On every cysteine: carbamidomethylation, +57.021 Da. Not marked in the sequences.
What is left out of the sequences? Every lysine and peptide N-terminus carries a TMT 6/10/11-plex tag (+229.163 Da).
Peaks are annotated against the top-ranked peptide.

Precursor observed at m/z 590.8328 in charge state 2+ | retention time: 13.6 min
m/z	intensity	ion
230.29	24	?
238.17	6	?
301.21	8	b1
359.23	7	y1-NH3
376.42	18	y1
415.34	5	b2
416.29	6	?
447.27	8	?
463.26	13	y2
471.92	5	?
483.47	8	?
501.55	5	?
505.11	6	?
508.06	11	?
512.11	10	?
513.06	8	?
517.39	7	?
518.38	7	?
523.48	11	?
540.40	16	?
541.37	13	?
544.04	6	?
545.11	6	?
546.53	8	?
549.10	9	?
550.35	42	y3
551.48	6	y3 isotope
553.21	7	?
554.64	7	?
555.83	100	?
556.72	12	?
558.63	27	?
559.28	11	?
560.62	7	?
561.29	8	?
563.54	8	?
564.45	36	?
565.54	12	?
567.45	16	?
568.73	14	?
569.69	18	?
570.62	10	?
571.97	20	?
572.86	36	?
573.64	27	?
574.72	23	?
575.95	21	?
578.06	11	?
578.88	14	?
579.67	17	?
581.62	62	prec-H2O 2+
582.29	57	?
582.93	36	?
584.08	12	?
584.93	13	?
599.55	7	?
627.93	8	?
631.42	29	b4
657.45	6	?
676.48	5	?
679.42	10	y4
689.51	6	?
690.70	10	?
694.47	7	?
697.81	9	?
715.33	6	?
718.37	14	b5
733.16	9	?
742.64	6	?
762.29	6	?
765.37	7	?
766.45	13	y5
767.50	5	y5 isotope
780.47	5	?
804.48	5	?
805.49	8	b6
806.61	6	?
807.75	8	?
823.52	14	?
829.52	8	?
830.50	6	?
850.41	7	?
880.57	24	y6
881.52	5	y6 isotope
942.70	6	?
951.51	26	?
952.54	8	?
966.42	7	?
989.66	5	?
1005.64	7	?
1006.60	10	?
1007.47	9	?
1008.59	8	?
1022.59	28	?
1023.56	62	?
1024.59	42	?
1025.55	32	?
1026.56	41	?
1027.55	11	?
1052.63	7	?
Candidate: ANSESSK
Confidence in the match: 95%
Formula: C43[13C]8H87N11[15N]2O18; Monoisotopic mass: 1179.6501 Da; Error: +0.8 ppm; Explained intensity: 18%; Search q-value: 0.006; Protein's organism: Homo sapiens; Precursor neutral mass: 1179.651 Da

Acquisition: The sample was prepared from Homo sapiens. Sample details: material: GFP-trap pulldown from cultured cells; treatment: GFP-trap pull-down; method: TMT 10plex, high-pH fractionated, SPS-MS3, Proteome Discoverer result file. The enzyme used for digestion was trypsin. The experiment used CID for fragmentation. Fragment tolerance: 0.5 m/z.